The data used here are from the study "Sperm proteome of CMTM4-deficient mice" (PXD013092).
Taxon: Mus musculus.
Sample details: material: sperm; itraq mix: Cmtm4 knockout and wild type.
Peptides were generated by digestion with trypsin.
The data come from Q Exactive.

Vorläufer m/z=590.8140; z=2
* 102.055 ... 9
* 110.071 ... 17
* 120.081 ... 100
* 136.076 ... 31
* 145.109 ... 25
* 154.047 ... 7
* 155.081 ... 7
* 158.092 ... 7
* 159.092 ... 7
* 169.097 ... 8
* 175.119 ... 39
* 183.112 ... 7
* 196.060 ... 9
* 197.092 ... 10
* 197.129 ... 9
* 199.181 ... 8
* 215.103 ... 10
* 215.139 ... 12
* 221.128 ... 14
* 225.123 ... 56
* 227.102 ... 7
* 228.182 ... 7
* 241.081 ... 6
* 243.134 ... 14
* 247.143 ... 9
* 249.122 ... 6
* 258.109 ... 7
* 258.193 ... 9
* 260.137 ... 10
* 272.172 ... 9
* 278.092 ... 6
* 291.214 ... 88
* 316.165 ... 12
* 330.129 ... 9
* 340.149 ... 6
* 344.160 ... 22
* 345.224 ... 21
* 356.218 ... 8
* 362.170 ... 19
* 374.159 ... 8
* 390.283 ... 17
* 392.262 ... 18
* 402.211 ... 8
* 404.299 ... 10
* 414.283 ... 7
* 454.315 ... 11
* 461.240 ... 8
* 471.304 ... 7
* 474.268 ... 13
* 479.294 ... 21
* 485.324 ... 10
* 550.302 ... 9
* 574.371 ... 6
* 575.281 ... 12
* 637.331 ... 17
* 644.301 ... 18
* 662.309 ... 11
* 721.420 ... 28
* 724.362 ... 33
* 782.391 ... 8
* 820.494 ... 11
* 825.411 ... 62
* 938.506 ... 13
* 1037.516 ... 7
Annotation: [(102.055, "a1"), (136.076, "immonium Y"), (158.092, "y1-NH3"), (175.119, "y1"), (215.139, "a2"), (225.123, "b2-H2O"), (243.134, "b2"), (345.224, "y3"), (356.218, "b3"), (461.240, "y8-NH3++"), (474.268, "y4"), (637.331, "y5"), (724.362, "y6"), (825.411, "y7")]
Putative peptide: (+42.01)-SLLTSYEGLR (prob. 99%)
Precursor mass error: -0.1 ppm
Explained intensity: 32%
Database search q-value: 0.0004
Source protein: Speriolin (Spatc1, Q148B6)
Taxon: Mus musculus
Precursor neutral mass: 1179.613 Da